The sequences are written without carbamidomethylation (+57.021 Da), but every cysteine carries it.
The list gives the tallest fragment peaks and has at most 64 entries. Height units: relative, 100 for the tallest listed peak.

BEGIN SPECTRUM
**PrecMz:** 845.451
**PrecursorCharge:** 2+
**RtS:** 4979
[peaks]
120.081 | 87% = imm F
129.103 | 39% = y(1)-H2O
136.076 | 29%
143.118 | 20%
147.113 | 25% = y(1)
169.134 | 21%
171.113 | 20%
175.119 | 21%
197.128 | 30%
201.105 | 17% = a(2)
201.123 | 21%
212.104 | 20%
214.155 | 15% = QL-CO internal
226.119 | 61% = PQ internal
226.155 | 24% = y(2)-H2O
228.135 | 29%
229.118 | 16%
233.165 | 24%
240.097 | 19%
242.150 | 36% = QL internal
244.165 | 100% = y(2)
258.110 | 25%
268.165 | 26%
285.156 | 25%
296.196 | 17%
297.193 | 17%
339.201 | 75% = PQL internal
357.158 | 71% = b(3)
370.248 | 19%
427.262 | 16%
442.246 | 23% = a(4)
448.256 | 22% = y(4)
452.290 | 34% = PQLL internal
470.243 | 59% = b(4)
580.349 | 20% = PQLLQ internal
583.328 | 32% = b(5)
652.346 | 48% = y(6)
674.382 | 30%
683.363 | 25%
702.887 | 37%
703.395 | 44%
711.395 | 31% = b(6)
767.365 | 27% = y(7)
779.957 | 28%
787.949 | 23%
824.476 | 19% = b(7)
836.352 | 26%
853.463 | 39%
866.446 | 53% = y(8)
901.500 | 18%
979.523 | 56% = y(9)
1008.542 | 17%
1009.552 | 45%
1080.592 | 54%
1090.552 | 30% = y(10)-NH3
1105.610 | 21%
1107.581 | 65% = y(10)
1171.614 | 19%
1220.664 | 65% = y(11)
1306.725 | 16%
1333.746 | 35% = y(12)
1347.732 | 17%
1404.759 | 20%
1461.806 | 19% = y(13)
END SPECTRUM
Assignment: MPQLLQIVN(deam)GFGFPK [very strong]
Modified residues: deamidation on N9 | Elemental formula: C80H124N18O20S | Calculated mass: 1688.8960 Da | Backbone bonds with an ion: 11 of 14 | Protein: MD-2-related lipid-recognition domain-containing protein (PSYICH_LOCUS5310, A0A9P0CL07) | Organism: Psylliodes chrysocephalus | Observed mass: 1688.887 Da | Order not shown by the fragments: M1-P2, G10-F11, G12-F13

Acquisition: The analysed material came from Psylliodes chrysocephalus. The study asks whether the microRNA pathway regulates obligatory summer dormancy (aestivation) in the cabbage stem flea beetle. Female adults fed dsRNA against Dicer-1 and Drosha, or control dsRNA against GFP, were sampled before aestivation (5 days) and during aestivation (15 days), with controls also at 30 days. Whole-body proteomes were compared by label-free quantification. The sample: material: whole body, adult females (pool of 4). The peptides come from proteins digested with trypsin. The spectra come from Q Exactive, and fragmentation was by HCD.